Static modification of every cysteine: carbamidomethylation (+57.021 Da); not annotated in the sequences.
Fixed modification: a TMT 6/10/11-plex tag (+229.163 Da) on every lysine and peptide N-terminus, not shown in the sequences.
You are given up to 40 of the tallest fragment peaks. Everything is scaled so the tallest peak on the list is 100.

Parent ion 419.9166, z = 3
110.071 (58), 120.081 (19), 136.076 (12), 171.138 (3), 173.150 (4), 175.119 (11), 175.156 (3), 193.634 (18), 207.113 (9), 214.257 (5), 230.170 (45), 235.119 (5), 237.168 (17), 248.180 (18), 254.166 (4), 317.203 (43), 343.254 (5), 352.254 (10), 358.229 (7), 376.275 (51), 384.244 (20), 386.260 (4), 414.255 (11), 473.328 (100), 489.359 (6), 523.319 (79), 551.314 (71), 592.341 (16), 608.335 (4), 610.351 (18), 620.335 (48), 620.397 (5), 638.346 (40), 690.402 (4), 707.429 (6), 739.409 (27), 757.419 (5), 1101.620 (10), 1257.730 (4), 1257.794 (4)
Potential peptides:
* SPHSFPK (99%)
Mass error: -0.3 ppm
Backbone bonds with an ion: 6 of 6
Protein: Polypeptide N-acetylgalactosaminyltransferase 3 (GALNT3, Q14435)
Protein positions: 421-427
Species: Homo sapiens
Fragment annotation: 376.275 y1; 473.328 y2; 237.168 y2(2+); 620.397 y3; 707.429 y4; 317.203 b1; 414.255 b2; 551.314 b3; 638.346 b4; 690.402 y4-NH3; 620.335 b4-H2O; 386.260 a2; 523.319 a3; 610.351 a4; 1257.730 prec; 235.119 int PH; 110.071 imm H; 120.081 imm F; 230.170 tag ion

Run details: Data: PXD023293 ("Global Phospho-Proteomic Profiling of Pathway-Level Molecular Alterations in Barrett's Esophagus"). Taxonomy: Homo sapiens. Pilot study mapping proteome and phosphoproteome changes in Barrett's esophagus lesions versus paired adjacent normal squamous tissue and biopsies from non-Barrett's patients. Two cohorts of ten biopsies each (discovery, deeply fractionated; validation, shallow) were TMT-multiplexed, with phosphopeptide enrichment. The sample: material: esophageal biopsy; multiplexed: Barrett's esophagus, paired adjacent normal and non-Barrett's control biopsies. The proteins had been digested by trypsin. The instrument used was Q Exactive HF-X. Fragments with a clear isotope pattern were recalculated as singly charged ions.